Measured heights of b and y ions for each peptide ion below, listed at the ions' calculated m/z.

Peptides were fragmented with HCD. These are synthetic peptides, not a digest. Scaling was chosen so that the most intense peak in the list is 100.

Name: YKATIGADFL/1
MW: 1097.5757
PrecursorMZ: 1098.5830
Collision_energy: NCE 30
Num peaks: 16
279.170 20 y(2)
292.166 79 b(2)
363.203 34 b(3)
394.197 7 y(3)
464.250 61 b(4)
465.234 6 y(4)
522.256 17 y(5)
577.334 97 b(5)
634.356 26 b(6)
635.340 38 y(6)
705.393 53 b(7)
736.388 20 y(7)
807.425 14 y(8)
820.420 100 b(8)
935.520 18 y(9)
967.488 50 b(9)

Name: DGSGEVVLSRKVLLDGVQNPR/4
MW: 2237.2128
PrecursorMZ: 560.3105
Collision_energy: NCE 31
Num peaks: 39
173.056 46 b(2)
175.119 21 y(1)
193.611 2 y(3)++
257.640 11 y(4)++
260.088 13 b(3)
272.172 36 y(2)
307.174 2 y(5)++
317.109 1 b(4)
386.215 50 y(3)
446.152 4 b(5)
449.741 1 y(8)++
506.283 2 y(9)++
514.273 100 y(4)
532.318 5 y(14)+++
542.633 1 b(16)+++
545.220 2 b(6)
555.817 16 y(10)++
564.804 3 b(11)++
565.341 15 y(15)+++
598.363 28 y(16)+++
613.342 8 y(5)
614.338 30 b(12)++
618.342 6 b(18)+++
641.378 17 y(17)+++
656.357 12 b(19)+++
660.385 61 y(18)+++
670.363 32 y(6)
689.395 48 y(19)+++
697.915 3 y(12)++
708.403 10 y(20)+++
741.431 13 y(13)++
785.390 27 y(7)
797.973 23 y(14)++
813.446 3 b(16)++
847.507 25 y(15)++
897.041 8 y(16)++
898.474 10 y(8)
1011.558 7 y(9)
1110.627 2 y(10)

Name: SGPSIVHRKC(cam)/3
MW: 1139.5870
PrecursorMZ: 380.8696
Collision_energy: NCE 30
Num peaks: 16
145.061 30 b(2)
179.048 12 y(1)
242.114 7 b(3)
300.655 13 y(4)++
307.143 5 y(2)
350.190 29 y(5)++
406.732 20 y(6)++
442.230 2 b(5)
450.248 100 y(7)++
463.245 14 y(3)
498.774 57 y(8)++
527.285 27 y(9)++
600.303 46 y(4)
699.372 41 y(5)
812.456 11 y(6)
899.488 16 y(7)

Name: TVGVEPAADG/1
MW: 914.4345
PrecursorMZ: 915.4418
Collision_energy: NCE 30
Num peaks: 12
191.066 3 y(2)
201.123 6 b(2)
258.145 10 b(3)
262.103 5 y(3)
333.140 4 y(4)
357.213 7 b(4)
430.193 100 y(5)
486.256 7 b(5)
559.236 7 y(6)
654.346 2 b(7)
715.326 1 y(8)
725.383 3 b(8)

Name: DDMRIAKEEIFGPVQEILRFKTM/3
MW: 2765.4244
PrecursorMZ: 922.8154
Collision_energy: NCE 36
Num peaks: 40
150.058 31 y(1)
231.061 11 b(2)
251.106 54 y(2)
362.102 5 b(3)
379.201 18 y(3)
415.713 5 b(7)++
454.773 3 y(7)++
480.234 34 b(8)++
518.203 37 b(4)
526.269 12 y(4)
544.756 86 b(9)++
583.324 14 y(9)++
601.298 23 b(10)++
631.287 26 b(5)
674.832 17 b(11)++
681.384 51 y(11)++
682.370 57 y(5)
702.324 100 b(6)
703.343 42 b(12)++
709.895 43 y(12)++
751.869 11 b(13)++
783.429 17 y(13)++
795.455 48 y(6)
801.403 15 b(14)++
830.419 28 b(7)
865.433 12 b(15)++
908.539 43 y(7)
929.954 11 b(16)++
959.461 14 b(8)
1037.581 60 y(8)
1088.504 37 b(9)
1121.089 8 b(19)++
1165.640 62 y(9)
1201.588 22 b(10)
1258.670 12 b(21)++
1264.708 15 y(10)
1348.657 14 b(11)
1361.761 22 y(11)
1405.678 6 b(12)
1418.782 15 y(12)

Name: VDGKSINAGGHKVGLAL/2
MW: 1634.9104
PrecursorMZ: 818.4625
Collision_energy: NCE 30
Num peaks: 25
132.102 12 y(1)
203.139 20 y(2)
272.124 14 b(3)
400.219 30 b(4)
472.313 11 y(5)
487.251 43 b(5)
582.810 37 b(12)++
600.335 26 b(6)
632.344 37 b(13)++
660.855 22 b(14)++
682.904 14 y(14)++
711.415 100 y(15)++
714.378 16 b(7)
717.397 100 b(15)++
737.467 16 y(7)
752.915 94 b(16)++
768.928 18 y(16)++
785.415 16 b(8)
851.510 53 y(9)
922.547 31 y(10)
1036.590 73 y(11)
1149.674 29 y(12)
1164.612 10 b(12)
1236.706 59 y(13)
1536.849 10 y(16)

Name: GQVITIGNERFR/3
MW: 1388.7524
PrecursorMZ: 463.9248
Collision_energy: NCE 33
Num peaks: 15
175.119 14 y(1)
186.087 90 b(2)
239.648 3 y(3)++
285.156 15 b(3)
322.187 4 y(2)
361.191 1 y(5)++
389.701 12 y(6)++
446.243 19 y(7)++
478.288 4 y(3)
496.767 86 y(8)++
553.309 100 y(9)++
602.844 78 y(10)++
778.395 4 y(6)
891.480 2 y(7)
992.527 3 y(8)

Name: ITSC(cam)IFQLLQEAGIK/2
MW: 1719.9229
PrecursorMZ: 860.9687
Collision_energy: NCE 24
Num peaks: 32
147.113 10 y(1)
215.139 13 b(2)
260.197 4 y(2)
302.171 1 b(3)
317.218 21 y(3)
388.255 14 y(4)
462.202 24 b(4)
517.298 17 y(5)
573.830 1 y(10)++
575.286 17 b(5)
630.372 1 y(11)++
645.357 34 y(6)
710.387 8 y(12)++
722.354 7 b(6)
753.903 17 y(13)++
758.441 47 y(7)
804.427 7 y(14)++
850.413 13 b(7)
871.525 43 y(8)
963.497 14 b(8)
999.583 43 y(9)
1076.581 7 b(9)
1146.652 100 y(10)
1204.639 4 b(10)
1259.736 22 y(11)
1333.682 3 b(11)
1404.719 4 b(12)
1419.766 9 y(12)
1461.741 2 b(13)
1506.798 20 y(13)
1574.825 2 b(14)
1607.846 3 y(14)

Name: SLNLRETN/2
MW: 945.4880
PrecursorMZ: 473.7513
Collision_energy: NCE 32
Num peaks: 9
133.061 15 y(1)
201.123 21 b(2)
315.166 3 b(3)
519.252 13 y(4)
584.352 4 b(5)
632.336 22 y(5)
713.394 4 b(6)
746.379 100 y(6)
814.442 5 b(7)

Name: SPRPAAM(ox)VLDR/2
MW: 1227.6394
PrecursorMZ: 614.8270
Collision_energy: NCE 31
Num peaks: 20
175.119 100 y(1)
185.092 8 b(2)
290.146 4 y(2)
341.193 34 b(3)
364.181 12 b(7)++
403.230 3 y(3)
413.716 4 b(8)++
444.734 7 y(8)++
502.298 5 y(4)
509.283 2 b(5)
522.785 12 y(9)++
527.771 3 b(10)++
571.311 5 y(10)++
580.320 6 b(6)
720.371 2 y(6)
727.356 9 b(7)
826.424 10 b(8)
888.461 39 y(8)
939.508 5 b(9)
1054.535 33 b(10)

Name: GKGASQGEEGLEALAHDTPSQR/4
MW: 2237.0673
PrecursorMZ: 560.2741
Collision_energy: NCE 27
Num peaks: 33
175.119 2 y(1)
186.124 9 b(2)
244.135 4 y(4)++
293.651 2 b(7)++
314.182 7 b(4)
358.172 8 b(8)++
401.214 4 b(5)
420.702 15 y(7)++
422.693 5 b(9)++
446.565 4 y(12)+++
451.204 4 b(10)++
456.220 14 y(8)++
487.262 14 y(4)
512.762 15 y(9)++
529.273 11 b(6)
548.281 48 y(10)++
586.294 14 b(7)
588.310 9 y(5)
612.802 95 y(11)++
613.294 54 y(17)+++
669.344 21 y(12)++
697.855 100 y(13)++
703.337 13 y(6)
715.337 18 b(8)
762.376 73 y(14)++
826.897 6 y(15)++
840.396 12 y(7)
844.380 7 b(9)
855.408 19 y(16)++
901.401 18 b(10)
911.433 10 y(8)
1014.485 4 b(11)
1024.517 4 y(9)

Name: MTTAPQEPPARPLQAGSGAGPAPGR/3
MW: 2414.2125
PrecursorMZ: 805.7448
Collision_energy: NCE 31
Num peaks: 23
175.119 1 y(1)
233.095 5 b(2)
329.193 2 y(3)
334.143 3 b(3)
405.180 2 b(4)
497.283 2 y(5)
554.305 3 y(6)
682.363 2 y(8)
731.897 1 y(16)++
759.334 1 b(7)
769.395 1 y(9)
780.424 7 y(17)++
826.417 2 y(10)
828.950 100 y(18)++
893.471 17 y(19)++
897.454 2 y(11)
957.501 9 y(20)++
1006.027 95 y(21)++
1025.512 1 y(12)
1041.546 7 y(22)++
1092.069 8 y(23)++
1142.593 1 y(24)++
1235.649 4 y(14)

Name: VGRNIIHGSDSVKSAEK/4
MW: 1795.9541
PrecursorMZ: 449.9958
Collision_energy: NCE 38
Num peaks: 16
147.113 100 y(1)
157.097 9 b(2)
276.155 17 y(2)
347.193 13 y(3)
395.738 26 b(7)++
424.248 20 b(8)++
427.241 28 b(4)
432.227 5 y(8)++
434.225 37 y(4)
467.764 10 b(9)++
525.278 52 b(10)++
540.325 44 b(5)
562.320 22 y(5)
568.794 28 b(11)++
653.409 50 b(6)
790.468 7 b(7)

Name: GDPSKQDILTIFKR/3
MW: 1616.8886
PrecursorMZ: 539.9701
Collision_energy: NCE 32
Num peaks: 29
173.056 17 b(2)
175.119 18 y(1)
282.187 8 y(4)++
303.214 6 y(2)
332.711 20 y(5)++
357.140 1 b(4)
364.664 2 b(7)++
389.253 12 y(6)++
421.206 7 b(8)++
445.795 5 y(7)++
450.282 46 y(3)
477.748 2 b(9)++
503.308 3 y(8)++
528.272 3 b(10)++
563.366 39 y(4)
567.338 5 y(9)++
613.294 2 b(6)
631.385 16 y(10)++
664.414 100 y(5)
674.901 22 y(11)++
723.427 40 y(12)++
728.321 29 b(7)
777.498 38 y(6)
841.405 29 b(8)
890.582 5 y(7)
954.489 5 b(9)
1005.609 7 y(8)
1055.537 2 b(10)
1133.668 6 y(9)